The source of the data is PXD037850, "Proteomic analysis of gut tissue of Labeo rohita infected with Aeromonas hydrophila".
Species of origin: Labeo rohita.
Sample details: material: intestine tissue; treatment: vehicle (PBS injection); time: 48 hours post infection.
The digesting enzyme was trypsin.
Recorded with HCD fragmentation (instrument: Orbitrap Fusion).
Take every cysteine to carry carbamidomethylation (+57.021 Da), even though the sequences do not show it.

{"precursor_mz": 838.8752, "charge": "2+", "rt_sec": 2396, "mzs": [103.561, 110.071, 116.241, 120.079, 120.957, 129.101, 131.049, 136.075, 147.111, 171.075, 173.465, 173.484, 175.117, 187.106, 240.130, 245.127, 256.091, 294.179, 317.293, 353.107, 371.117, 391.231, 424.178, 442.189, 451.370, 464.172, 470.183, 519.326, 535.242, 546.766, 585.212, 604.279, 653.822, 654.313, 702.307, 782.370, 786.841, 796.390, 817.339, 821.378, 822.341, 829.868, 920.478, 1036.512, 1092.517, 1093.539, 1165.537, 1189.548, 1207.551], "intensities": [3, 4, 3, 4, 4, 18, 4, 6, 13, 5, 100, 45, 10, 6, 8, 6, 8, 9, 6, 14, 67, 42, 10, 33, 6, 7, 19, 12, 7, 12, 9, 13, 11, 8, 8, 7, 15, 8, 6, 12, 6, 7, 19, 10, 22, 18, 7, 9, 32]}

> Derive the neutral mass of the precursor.
The value is 1675.736 Da, the product of (m/z − 1.00728) and 2.

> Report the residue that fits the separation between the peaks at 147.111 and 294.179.
Observed 147.068, residue mass 147.068, matched to phenylalanine (F).

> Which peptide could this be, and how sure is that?
(-17.03)-QGSDVDGDGSEQKPFK - 99%

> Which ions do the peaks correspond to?
120.079 [imm(F)]; 129.101 [y1-H2O]; 147.111 [y1]; 245.127 [int(PF)]; 256.091 [b3]; 294.179 [y2]; 353.107 [b4-H2O]; 371.117 [b4]; 391.231 [y3]; 442.189 [a5]; 470.183 [b5]; 519.326 [y4]; 546.766 [y10++]; 585.212 [b6]; 604.279 [y11++]; 829.868 [precursor-H2O++]; 920.478 [y8]; 1092.517 [y10]; 1189.548 [y11-H2O]; 1207.551 [y11]

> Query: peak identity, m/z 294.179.
The ion y2 accounts for m/z 294.179: the last 2 residues (FK), charge 1+.